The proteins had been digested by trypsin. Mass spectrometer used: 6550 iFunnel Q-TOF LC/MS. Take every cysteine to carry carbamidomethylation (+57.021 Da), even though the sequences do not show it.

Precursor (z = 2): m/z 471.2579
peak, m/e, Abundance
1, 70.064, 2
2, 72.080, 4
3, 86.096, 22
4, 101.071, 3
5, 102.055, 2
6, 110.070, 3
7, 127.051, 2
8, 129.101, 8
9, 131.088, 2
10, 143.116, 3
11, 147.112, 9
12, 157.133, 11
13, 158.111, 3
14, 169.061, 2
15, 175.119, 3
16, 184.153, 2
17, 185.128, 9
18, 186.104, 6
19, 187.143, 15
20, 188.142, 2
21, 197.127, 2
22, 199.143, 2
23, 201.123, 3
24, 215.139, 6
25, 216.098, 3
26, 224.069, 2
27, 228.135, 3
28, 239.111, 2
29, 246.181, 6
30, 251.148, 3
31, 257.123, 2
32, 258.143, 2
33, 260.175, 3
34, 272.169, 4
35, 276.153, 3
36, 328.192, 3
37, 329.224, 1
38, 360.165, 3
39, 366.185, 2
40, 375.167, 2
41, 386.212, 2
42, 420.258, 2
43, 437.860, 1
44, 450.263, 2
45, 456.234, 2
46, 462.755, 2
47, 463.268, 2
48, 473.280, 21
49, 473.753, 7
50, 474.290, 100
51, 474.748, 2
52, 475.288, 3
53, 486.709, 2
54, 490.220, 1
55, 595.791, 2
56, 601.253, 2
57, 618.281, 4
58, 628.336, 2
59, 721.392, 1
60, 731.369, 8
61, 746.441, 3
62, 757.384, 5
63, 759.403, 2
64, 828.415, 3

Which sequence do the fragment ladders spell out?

Precursor neutral mass is 940.501 Da (m/z 471.2579, charge state 2+).

In the y series, reading runs from the C-terminus and begins at water plus a proton (19.018):
y1 175.119: +156.101 = R
y2 272.169: +97.050 = P
y3 386.212: +114.043 = N
y5 628.336: +242.124 = maybe E + L/I, or K + N; order not shown
y6 757.384: +129.048 = E
y7 828.415: +71.031 = A
From the final y ion to the full peptide (MH+): 113.09 = L/I

Combined: LAE<gap 242.124>NPR. These steps give only the mass of each gap. Any L could be I.

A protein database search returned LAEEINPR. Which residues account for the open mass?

Gap 242.124 -> EI (242.127)
Peptide mass: 940.498 Da (calculated).

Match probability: 0.90
Matched peaks: 70.064 [imm P]; 86.096 [imm L/I]; 102.055 [imm E]; 157.133 [a2]; 175.119 [y1]; 185.128 [b2]; 272.169 [y2]; 386.212 [y3]; 628.336 [y5]; 757.384 [y6]; 828.415 [y7]